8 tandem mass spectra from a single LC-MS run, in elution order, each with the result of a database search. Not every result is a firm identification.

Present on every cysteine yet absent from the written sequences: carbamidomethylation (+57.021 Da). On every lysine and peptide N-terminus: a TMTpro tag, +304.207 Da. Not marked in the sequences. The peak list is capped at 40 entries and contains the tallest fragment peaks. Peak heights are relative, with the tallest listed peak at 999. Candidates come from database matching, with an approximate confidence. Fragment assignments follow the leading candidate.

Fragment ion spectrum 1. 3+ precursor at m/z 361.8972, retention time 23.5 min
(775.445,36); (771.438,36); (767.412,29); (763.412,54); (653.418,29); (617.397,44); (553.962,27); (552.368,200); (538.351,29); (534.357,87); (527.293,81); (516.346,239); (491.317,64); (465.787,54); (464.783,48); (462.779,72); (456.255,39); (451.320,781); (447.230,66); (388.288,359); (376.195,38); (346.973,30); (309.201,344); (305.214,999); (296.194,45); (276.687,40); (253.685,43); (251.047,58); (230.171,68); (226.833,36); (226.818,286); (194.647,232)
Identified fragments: nothing assigned
Peptide call: no confident match
Measured neutral mass: 1082.670 Da

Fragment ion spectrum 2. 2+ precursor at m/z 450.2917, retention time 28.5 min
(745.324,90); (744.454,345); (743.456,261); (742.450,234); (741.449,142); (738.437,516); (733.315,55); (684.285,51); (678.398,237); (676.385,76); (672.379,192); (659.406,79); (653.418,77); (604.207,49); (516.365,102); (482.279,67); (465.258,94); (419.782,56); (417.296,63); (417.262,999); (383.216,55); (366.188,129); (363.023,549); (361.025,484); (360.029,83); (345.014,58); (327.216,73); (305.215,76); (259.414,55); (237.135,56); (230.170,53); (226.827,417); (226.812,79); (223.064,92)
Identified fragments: nothing assigned
Peptide call: no peptide assigned
Measured neutral mass: 898.569 Da

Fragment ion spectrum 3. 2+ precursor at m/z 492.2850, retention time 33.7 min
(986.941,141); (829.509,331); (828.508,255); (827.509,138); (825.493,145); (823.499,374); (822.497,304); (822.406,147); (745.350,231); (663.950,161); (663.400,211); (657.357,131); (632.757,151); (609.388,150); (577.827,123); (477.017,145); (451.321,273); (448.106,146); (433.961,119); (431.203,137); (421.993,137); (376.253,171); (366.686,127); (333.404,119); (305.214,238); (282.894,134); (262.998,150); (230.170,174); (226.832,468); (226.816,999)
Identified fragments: nothing assigned
Peptide call: no reliable match
Measured neutral mass: 982.555 Da

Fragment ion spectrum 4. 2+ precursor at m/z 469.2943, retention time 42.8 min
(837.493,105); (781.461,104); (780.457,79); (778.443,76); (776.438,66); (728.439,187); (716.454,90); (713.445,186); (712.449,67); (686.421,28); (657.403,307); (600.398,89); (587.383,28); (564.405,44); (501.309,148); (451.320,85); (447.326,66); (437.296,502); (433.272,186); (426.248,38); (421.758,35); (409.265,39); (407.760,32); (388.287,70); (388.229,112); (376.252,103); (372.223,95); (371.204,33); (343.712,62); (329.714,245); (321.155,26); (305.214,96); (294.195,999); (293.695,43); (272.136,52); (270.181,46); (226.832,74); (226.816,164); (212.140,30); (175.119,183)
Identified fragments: nothing assigned
Peptide call: no confident match
Measured neutral mass: 936.574 Da

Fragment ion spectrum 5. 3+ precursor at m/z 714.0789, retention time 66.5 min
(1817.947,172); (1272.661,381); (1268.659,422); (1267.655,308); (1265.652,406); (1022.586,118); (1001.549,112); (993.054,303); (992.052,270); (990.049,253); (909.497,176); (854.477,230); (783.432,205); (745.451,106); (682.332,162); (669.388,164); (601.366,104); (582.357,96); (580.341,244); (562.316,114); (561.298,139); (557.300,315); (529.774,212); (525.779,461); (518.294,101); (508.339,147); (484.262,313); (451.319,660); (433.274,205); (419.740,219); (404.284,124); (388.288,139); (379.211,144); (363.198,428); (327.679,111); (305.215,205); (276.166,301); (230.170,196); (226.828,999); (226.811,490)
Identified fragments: nothing assigned
Peptide call: unidentified
Measured neutral mass: 2139.215 Da

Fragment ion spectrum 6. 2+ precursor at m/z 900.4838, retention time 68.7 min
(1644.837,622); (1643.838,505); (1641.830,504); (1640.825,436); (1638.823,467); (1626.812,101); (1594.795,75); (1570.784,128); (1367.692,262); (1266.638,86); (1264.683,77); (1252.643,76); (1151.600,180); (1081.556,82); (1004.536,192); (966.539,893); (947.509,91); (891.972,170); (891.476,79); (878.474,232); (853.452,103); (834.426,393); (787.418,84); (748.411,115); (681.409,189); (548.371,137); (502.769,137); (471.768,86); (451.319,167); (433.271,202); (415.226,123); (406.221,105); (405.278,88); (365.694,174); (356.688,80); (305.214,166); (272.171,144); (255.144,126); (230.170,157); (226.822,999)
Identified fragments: y2 +PR 272.17; y7 853.45; y8 +I 966.54; y9 +D 1081.56; y11 +NA 1266.64; y12 +T 1367.69; b1 +Q 433.27; b5 834.43; b6 +I 947.51; b7 +G 1004.54; b8 +F 1151.60; b9 +I 1264.68; y2-NH3 255.14; a1 405.28; prec-H2O²⁺ 891.48; prec-NH3²⁺ 891.97; tag ion 305.21
Peptide call: QTNADIGFIYTPR - 0.99
Modified residues: only the fixed ones; Calculated mass: 1798.9538 Da; Error: -0.4 ppm; Bonds covered: 9 of 12; Protein's organism: Bdellovibrio bacteriovorus; Measured neutral mass: 1798.953 Da

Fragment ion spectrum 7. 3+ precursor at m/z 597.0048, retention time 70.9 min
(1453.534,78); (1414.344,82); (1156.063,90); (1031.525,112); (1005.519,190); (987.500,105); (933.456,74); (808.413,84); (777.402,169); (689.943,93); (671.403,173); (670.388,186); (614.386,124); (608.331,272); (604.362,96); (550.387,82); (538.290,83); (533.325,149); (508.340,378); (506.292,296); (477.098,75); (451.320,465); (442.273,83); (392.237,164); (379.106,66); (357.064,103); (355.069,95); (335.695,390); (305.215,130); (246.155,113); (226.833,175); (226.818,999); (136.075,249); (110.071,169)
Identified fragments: nothing assigned
Peptide call: no peptide assigned
Measured neutral mass: 1787.993 Da

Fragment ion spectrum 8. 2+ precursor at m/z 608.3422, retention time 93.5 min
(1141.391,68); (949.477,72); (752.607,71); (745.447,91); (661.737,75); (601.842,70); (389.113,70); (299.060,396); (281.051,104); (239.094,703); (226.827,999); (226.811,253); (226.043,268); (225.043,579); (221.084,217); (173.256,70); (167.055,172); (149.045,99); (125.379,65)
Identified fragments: nothing assigned
Peptide call: no confident match
Measured neutral mass: 1214.670 Da

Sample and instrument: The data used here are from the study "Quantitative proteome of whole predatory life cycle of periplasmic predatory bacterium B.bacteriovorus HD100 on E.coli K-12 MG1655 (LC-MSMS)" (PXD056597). Organism of origin: Bdellovibrio bacteriovorus HD100. The sample: strain: HD100 and K-12 MG1655; material: cell pellet; genotype: wild type; medium: Ca/HEPES buffer. The digest was prepared with trypsin. Analysis was carried out on Orbitrap Fusion Lumos.